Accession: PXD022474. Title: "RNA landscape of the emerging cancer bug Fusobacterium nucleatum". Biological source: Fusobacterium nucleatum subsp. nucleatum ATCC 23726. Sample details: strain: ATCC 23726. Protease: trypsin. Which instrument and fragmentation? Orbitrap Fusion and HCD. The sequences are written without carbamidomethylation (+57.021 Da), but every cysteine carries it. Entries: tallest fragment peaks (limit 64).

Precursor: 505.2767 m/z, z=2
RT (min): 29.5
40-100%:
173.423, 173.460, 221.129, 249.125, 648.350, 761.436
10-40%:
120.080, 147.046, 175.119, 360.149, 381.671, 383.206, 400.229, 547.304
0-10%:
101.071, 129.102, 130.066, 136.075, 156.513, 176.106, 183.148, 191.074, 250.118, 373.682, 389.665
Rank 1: TFITFPQR
How sure: 0.99
Formula: C48H72N12O12
Calculated monoisotopic mass: 1008.5393 Da
Explained intensity: 62%
Bonds covered: 5 of 7
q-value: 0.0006
Measured neutral mass: 1008.539 Da
Order not fixed by the main ion series: T1-F2, P6-Q7
Identified fragments: 175.12 y1 | 400.23 y3 | 547.30 y4 | 648.35 y5 | 761.44 y6 | 249.13 b2 | 383.21 y3-17 | 221.13 a2 | 101.07 immonium Q | 120.08 immonium F